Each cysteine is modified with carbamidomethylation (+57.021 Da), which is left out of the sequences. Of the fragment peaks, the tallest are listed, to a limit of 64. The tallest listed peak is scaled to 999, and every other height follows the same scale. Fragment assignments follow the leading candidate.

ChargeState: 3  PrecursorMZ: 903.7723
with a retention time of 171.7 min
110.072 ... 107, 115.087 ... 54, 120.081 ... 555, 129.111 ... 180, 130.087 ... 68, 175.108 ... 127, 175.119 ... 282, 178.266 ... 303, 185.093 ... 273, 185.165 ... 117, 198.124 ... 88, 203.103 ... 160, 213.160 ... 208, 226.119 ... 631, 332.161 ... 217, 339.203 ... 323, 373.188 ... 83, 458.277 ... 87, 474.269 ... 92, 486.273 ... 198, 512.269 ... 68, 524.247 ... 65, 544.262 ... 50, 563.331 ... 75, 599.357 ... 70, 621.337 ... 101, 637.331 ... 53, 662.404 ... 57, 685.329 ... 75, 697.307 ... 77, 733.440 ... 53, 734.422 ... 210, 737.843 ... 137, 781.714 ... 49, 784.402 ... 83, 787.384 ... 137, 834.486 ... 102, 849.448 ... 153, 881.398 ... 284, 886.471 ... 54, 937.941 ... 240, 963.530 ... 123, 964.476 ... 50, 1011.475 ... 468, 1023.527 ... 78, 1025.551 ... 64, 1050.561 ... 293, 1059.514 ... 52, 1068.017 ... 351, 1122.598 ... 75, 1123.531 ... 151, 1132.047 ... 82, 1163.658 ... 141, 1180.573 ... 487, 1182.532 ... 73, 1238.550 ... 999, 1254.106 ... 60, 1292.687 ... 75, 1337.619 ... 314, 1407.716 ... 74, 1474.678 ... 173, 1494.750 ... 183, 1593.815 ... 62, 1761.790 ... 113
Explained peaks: 175.119 y1, 474.269 y4, 621.337 y5, 734.422 y6, 849.448 y7, 964.476 y8, 1238.550 y11, 1337.619 y12, 1474.678 y13, 737.843 y13(2+), 1761.790 y16, 881.398 y16(2+), 937.941 y17(2+), 1011.475 y18(2+), 1068.017 y19(2+), 1132.047 y20(2+), 1180.573 y21(2+), 787.384 y21(3+), 1254.106 y22(2+), 203.103 b2, 1059.514 y19-17(2+), 1123.531 y20-17(2+), 185.093 b2-18, 332.161 b3-18, 784.402 b15-18(2+), 175.108 a2, 198.124 PQ-28 internal, 226.119 PQ internal, 339.203 PQI internal, 373.188 FPQ internal, 486.273 FPQI internal, 599.357 PQIFI internal, 110.072 H immonium, 120.081 F immonium
Call: TTFPQIFIGTEHVGGCDDLFALDR [almost certain, 99%]
Molecular formula: C121H181N31O38S
Precursor mass error: +1.7 ppm
Explained intensity: 72%
Protein match: Glutaredoxin (grxC, Q2K3S5)
Species: Rhizobium etli
Observed mass: 2708.295 Da
Stretches of unproven order: G9-E11, G14-C16, A21-D23
Likely also present: VLVSDELSETAVQIFR [z=2] - 213.160 b2, 563.331 y4, 662.404 y5, 733.440 y6, 834.486 y7, 963.530 y8, 1050.561 y9, 1292.687 y11, 1407.716 y12, 1494.750 y13, 1593.815 y14

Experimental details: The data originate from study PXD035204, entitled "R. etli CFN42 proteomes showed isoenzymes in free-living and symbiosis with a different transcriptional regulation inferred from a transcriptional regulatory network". The specimen is from Rhizobium etli CFN 42. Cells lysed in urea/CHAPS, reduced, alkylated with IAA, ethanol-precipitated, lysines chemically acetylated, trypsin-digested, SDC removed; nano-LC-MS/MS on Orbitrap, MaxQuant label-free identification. Sample conditions: strain: CFN42; material: free-living cells; setting: free-living culture; time: 6 h growth; medium: minimal medium with ammonium chloride and succinate. Proteins were cut into peptides with trypsin. Spectra were recorded on LTQ using HCD fragmentation.